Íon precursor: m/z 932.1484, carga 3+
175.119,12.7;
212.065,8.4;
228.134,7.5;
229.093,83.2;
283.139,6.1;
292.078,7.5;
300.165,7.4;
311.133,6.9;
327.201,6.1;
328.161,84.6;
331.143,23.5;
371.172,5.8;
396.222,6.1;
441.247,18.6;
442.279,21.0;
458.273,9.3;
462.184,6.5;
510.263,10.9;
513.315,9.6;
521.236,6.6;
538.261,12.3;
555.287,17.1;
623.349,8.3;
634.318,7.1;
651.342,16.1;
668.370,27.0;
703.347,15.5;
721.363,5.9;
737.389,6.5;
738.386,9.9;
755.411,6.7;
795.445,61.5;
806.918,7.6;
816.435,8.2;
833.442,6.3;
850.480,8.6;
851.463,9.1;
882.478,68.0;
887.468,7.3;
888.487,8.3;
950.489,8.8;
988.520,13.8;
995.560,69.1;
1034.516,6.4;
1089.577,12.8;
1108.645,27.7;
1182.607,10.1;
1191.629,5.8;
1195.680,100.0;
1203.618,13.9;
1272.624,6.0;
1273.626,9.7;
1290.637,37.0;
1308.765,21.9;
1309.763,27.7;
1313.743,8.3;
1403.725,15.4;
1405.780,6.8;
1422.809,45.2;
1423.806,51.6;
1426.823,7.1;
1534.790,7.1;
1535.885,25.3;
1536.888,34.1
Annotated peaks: {"1203.618": "y10", "175.119": "y1", "1182.607": "b12", "888.487": "y7", "806.918": "y15(2+)", "1534.790": "b16", "721.363": "y13-17(2+)", "1191.629": "y23(2+)"}
Candidate peptides:
* LGLEVGRPEGSSPGPTGDSLTLELWAR - about even

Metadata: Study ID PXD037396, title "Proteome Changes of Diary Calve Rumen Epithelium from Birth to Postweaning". In terms of species, the sample is from Bos taurus. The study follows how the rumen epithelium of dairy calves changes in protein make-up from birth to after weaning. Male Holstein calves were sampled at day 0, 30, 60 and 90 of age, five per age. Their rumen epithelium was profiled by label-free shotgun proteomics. Sample conditions: strain: Holstein; material: rumen epithelium. For digestion, trypsin was used. Instrument: Q Exactive HF (fragmentation by HCD).